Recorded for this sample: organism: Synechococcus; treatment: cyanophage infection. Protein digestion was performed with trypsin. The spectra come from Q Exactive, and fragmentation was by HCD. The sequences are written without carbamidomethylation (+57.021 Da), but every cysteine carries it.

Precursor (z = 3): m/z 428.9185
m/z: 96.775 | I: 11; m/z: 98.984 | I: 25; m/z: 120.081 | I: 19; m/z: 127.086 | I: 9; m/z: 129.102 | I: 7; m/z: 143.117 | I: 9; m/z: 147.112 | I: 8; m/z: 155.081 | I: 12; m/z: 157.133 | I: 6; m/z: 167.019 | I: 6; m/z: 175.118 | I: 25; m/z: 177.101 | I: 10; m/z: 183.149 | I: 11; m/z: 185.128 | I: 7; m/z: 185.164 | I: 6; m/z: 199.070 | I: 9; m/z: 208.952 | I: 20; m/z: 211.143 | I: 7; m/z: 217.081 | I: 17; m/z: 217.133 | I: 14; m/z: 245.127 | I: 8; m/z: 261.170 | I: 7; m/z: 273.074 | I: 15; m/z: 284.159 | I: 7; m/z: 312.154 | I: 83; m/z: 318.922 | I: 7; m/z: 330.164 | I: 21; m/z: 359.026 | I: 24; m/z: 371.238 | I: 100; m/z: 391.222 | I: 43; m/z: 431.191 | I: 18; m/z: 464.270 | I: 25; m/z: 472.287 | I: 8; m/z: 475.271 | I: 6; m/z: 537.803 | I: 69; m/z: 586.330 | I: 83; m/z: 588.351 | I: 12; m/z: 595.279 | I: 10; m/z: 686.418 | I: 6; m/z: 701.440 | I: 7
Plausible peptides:
#1 IPFADLRPTVR | 0.99
Modified residues: none
Precursor mass error: -1.0 ppm
Neutral mass: 1283.734 Da
Explained peaks: 175.118 is y1+ | 472.287 is y4+ | 371.238 is y6++ | 464.270 is y8++ | 537.803 is y9++ | 586.330 is y10++ | 391.222 is y10+++ | 211.143 is b2+ | 183.149 is a2+ | 217.133 is int. PF-CO | 245.127 is int. PF | 431.191 is int. PFAD | 120.081 is immonium F